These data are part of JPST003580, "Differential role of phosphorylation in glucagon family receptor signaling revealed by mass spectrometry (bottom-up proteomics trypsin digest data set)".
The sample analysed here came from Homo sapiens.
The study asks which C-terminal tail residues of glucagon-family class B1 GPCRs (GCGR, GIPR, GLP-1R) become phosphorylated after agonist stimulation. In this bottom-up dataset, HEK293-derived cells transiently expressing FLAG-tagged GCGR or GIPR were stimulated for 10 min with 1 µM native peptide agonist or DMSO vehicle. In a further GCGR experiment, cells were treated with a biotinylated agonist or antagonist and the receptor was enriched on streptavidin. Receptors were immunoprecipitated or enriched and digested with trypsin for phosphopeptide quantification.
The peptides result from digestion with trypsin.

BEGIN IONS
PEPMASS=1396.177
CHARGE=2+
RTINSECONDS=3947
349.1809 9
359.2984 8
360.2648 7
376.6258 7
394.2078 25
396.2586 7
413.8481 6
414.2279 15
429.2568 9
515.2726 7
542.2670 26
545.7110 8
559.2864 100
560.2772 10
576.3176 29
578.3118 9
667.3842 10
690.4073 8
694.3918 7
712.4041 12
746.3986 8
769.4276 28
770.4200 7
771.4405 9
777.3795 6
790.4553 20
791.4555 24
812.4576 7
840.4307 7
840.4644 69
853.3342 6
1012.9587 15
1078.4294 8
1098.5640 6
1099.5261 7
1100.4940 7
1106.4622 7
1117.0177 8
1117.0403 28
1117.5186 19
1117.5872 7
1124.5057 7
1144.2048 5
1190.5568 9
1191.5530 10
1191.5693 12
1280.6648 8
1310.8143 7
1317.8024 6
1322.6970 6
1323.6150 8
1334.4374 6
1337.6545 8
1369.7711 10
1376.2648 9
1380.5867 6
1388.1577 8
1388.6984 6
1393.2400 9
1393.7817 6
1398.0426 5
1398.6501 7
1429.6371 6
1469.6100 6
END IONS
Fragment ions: y5 at 576.3176, y7 +TL at 790.4553, y21(2+) at 1117.0403, y22(2+) +F at 1190.5568, b5 at 559.2864, b7 +PL at 769.4276, b8 +A at 840.4644, b13 at 1429.6371, y25-NH3(2+) at 1323.6150, b4-H2O at 394.2078
Likeliest peptide: (cam)-APSVFPLAPC(cam)C(cam)GDTPSSTVTLGC(cam)LVK (toss-up, 40%)
Measured neutral mass: 2790.339 Da